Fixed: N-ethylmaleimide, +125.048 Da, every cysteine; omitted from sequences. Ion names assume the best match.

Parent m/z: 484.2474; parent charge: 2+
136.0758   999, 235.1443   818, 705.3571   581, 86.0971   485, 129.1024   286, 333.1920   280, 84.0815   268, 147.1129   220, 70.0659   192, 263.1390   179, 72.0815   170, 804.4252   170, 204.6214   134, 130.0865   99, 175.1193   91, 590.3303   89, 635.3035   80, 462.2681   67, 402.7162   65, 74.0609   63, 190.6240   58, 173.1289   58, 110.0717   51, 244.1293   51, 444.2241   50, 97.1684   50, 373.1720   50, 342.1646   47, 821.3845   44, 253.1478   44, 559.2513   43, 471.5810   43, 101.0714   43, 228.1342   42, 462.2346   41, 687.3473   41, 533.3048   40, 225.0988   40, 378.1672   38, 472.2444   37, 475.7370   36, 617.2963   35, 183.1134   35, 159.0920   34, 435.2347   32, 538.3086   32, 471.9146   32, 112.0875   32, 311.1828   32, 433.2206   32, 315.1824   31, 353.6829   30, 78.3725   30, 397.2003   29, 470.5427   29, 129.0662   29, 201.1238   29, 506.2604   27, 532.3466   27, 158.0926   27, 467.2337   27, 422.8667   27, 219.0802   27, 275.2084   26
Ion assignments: 136.0758 (imm(Y)); 235.1443 (a2+); 705.3571 (y5+); 129.1024 (y1-H2O+); 333.1920 (y2+); 84.0815 (imm(K-NH3)); 147.1129 (y1+); 263.1390 (b2+); 72.0815 (imm(V)); 804.4252 (y6+); 130.0865 (y1-NH3+); 590.3303 (y4+); 635.3035 (b5+); 402.7162 (y6++); 244.1293 (int(DK)); 444.2241 (y3-H2O+); 373.1720 (int(DKE)); 821.3845 (b6+); 559.2513 (int(DKEW)); 462.2346 (y3+); 687.3473 (y5-H2O+); 378.1672 (b3+); 475.7370 (precursor-NH3++); 617.2963 (b5-H2O+); 159.0920 (imm(W)); 315.1824 (y2-H2O+); 506.2604 (b4+)
Candidate sequences:
* YVDKEWK, 0.99
Molecular formula: C46H66N10O13
Mass error: -0.9 ppm
Intensity explained: 69%
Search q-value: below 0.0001
Organism: Drosophila melanogaster

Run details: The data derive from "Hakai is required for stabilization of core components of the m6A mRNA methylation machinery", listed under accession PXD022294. Biological source: Drosophila melanogaster. The study asks how the E3 ubiquitin ligase Hakai contributes to the m6A mRNA methyltransferase complex in Drosophila S2R+ cells. Proteome analyses compared Hakai-depleted cells with lacZ dsRNA control cells using SILAC forward and reverse label swaps, and label-free proteomes were acquired for control knockdowns. Conditions of this sample: strain: S2R+; material: cells; genotype: control knockdown (lacZ dsRNA). The protease here was trypsin. Fragmentation by HCD; spectra measured on Q Exactive Plus.